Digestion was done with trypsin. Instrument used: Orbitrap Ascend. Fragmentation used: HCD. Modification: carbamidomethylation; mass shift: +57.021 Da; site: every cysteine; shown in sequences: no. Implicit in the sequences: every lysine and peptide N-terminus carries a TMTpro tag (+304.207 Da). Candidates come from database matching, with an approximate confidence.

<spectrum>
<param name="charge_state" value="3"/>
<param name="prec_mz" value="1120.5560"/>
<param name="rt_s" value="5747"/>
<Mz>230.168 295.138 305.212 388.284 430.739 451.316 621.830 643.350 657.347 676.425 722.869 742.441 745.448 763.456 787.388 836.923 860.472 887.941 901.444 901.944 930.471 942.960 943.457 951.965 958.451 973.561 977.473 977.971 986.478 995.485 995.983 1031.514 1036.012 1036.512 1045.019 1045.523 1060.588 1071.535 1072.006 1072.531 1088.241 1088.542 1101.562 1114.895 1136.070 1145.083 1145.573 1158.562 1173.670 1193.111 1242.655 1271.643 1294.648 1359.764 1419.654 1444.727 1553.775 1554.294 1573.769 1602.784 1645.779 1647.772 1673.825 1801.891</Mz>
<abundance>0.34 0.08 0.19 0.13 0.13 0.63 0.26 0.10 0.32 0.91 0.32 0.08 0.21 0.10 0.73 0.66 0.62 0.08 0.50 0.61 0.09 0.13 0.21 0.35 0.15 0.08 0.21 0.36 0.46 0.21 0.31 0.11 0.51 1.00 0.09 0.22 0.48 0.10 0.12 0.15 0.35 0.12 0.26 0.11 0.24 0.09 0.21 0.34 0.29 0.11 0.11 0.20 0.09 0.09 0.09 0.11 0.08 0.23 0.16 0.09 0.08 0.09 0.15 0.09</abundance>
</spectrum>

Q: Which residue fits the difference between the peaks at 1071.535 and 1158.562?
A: Here the gap is 87.027, a match for serine (S) with its residue mass of 87.032.

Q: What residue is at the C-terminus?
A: Lysine, symbol K.

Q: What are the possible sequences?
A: KECSEAMEVETSVISIDS[Phospho]PQK
Reliability: 99%

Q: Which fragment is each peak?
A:
305.212,cleaved tag
430.739,y5-H3PO4++
451.316,y1
621.830,b5++
657.347,b6++
676.425,y3
722.869,b7++
745.448,y4-H3PO4
787.388,b8++
836.923,b9++
860.472,y5-H3PO4
901.444,b10++
901.944,b10++ isotope
942.960,b11-H2O++
943.457,b11-NH3++
951.965,b11++
958.451,y5
973.561,y6-H3PO4
986.478,b12-H2O++
995.485,b12++
995.983,b12++ isotope
1036.012,b13-H2O++
1036.512,b13-NH3++
1045.019,b13++
1060.588,y7-H3PO4
1071.535,y6
1101.562,b14++
1114.895,parent-NH3+++
1136.070,b15-H2O++
1145.083,b15++
1158.562,y7
1173.670,y8-H3PO4
1193.111,b16-NH3++
1242.655,b5
1271.643,y8
1359.764,y10-H3PO4
1444.727,b7
1573.769,b8
1801.891,b10

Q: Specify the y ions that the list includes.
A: y1, y3, y5, y6, y7 and y8.

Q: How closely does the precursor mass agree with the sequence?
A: The theoretical value, m/z 1120.5692, yields a relative error of -11.8 ppm.

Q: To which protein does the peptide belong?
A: TP53-binding protein 1 (TP53BP1, Q12888, Homo sapiens), residues 710 to 730.